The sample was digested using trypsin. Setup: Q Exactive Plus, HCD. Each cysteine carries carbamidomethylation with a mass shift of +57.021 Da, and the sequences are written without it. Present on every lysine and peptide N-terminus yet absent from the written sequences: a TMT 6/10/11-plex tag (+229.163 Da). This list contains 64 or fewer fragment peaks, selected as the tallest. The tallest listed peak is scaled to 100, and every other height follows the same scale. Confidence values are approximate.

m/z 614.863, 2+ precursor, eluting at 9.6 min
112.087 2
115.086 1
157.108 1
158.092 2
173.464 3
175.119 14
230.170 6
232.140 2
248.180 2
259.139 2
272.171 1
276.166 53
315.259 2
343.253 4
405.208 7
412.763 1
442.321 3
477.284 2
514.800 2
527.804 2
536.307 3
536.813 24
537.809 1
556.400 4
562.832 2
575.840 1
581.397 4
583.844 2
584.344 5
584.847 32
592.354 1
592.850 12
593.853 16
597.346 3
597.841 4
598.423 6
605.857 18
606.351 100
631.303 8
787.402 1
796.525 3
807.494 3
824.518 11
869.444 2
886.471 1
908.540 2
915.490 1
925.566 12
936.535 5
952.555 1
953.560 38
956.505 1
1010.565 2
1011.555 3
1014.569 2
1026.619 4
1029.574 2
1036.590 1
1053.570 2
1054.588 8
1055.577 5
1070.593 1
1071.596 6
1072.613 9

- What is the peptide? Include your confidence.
  LVRPEETR - near certain

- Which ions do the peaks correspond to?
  {"112.087": "imm(R-NH3)", "157.108": "y1-H2O", "158.092": "y1-NH3", "175.119": "y1", "230.170": "tag ion", "259.139": "y2-NH3", "276.166": "y2", "315.259": "a1", "343.253": "b1", "405.208": "y3", "412.763": "b5^2", "442.321": "b2", "477.284": "b6^2", "527.804": "b7^2", "581.397": "b3-NH3", "598.423": "b3", "605.857": "precursor-H2O^2", "606.351": "precursor-NH3^2", "631.303": "y5", "787.402": "y6", "796.525": "a5", "807.494": "b5-NH3", "824.518": "b5", "869.444": "y7-NH3", "886.471": "y7", "925.566": "a6", "936.535": "b6-NH3", "953.560": "b6", "1036.590": "b7-H2O"}

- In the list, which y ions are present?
  y1, y2, y3, y5, y6 and y7.

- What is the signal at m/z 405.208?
  The peak at m/z 405.208 is the ion y3, which here means the last 3 residues (ETR), charge 1+.